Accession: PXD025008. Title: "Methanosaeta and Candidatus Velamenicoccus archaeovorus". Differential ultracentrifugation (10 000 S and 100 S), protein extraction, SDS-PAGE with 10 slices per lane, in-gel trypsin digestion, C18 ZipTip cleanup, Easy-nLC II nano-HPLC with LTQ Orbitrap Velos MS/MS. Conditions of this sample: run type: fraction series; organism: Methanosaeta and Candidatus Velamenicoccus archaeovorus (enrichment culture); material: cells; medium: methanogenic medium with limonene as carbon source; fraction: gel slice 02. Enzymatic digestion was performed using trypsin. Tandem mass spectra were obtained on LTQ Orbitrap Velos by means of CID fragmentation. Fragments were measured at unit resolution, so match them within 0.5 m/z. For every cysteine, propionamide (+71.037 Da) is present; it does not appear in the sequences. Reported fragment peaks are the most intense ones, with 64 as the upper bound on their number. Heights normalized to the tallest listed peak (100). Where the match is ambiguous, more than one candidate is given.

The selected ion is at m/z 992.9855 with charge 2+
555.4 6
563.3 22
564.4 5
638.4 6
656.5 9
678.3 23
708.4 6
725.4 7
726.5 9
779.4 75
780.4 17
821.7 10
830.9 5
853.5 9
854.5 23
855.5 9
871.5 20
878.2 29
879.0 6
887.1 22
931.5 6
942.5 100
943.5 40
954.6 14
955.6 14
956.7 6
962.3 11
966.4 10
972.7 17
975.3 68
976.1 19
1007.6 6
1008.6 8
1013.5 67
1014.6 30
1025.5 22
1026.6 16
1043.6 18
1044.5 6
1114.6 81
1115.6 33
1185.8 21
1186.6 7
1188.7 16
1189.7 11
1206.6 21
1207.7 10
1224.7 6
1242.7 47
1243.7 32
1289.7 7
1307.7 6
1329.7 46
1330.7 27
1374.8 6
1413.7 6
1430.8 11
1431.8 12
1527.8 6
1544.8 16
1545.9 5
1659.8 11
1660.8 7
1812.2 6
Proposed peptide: VIIDNTSGATAYTDCTIR
Certainty: confident
Next best: none
Calculated monoisotopic mass: 1983.9572 Da
Precursor mass error: -0.4 ppm
Share of listed intensity explained: 82%
Bonds covered: 13 of 17
Measured neutral mass: 1983.956 Da
Assignments:
| m/z | ion |
|---|---|
| 555.4 | b5+ |
| 563.3 | y4+ |
| 564.4 | y4+ isotope |
| 638.4 | b6-H2O+ |
| 656.5 | b6+ |
| 678.3 | y5+ |
| 725.4 | b7-H2O+ |
| 726.5 | b7-NH3+ |
| 779.4 | y6+ |
| 780.4 | y6+ isotope |
| 853.5 | b9-H2O+ |
| 854.5 | b9-NH3+ |
| 855.5 | b9-NH3+ isotope |
| 871.5 | b9+ |
| 878.2 | y16-H2O++ |
| 887.1 | y16++ |
| 942.5 | y7+ |
| 943.5 | y7+ isotope |
| 954.6 | b10-H2O+ |
| 972.7 | b10+ |
| 1013.5 | y8+ |
| 1014.6 | y8+ isotope |
| 1025.5 | b11-H2O+ |
| 1043.6 | b11+ |
| 1044.5 | b11+ isotope |
| 1114.6 | y9+ |
| 1115.6 | y9+ isotope |
| 1185.8 | y10+ |
| 1186.6 | y10+ isotope |
| 1188.7 | b12-H2O+ |
| 1206.6 | b12+ |
| 1207.7 | b12+ isotope |
| 1224.7 | y11-H2O+ |
| 1242.7 | y11+ |
| 1243.7 | y11+ isotope |
| 1289.7 | b13-H2O+ |
| 1307.7 | b13+ |
| 1329.7 | y12+ |
| 1330.7 | y12+ isotope |
| 1413.7 | y13-NH3+ |
| 1430.8 | y13+ |
| 1527.8 | y14-NH3+ |
| 1544.8 | y14+ |
| 1545.9 | y14+ isotope |
| 1659.8 | y15+ |
| 1660.8 | y15+ isotope |